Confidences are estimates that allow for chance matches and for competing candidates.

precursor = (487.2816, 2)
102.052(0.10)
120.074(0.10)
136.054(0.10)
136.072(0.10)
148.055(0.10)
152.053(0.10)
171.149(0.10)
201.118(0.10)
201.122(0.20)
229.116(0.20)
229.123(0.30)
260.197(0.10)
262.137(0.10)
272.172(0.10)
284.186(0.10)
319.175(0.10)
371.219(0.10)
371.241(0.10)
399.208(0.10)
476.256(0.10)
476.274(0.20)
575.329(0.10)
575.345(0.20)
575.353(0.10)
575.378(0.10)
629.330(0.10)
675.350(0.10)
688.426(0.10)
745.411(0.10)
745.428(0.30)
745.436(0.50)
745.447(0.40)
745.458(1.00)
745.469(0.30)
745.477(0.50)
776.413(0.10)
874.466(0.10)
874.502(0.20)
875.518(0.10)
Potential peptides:
* VEGLVSELK	0.99
Modifications: none
Mass error: -0.5 ppm
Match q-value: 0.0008
Source protein: Uncharacterized protein (CHLRE_12g528700v5, A0A2K3D4M6)
Species: Chlamydomonas reinhardtii
Measured neutral mass: 972.549 Da
Residues the ladder does not order: S6-E7, L8-K9
Fragment annotation: y7 (745.447) | a2 (201.122) | b2 (229.116) | y4 (476.274) | y5 (575.345) | y8 (874.502) | y2 (260.197) | y6 (688.426)

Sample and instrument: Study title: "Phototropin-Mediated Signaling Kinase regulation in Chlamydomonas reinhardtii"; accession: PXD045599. The analysed material came from Chlamydomonas reinhardtii. The peptides result from digestion with trypsin. Analysis was carried out on TripleTOF 5600.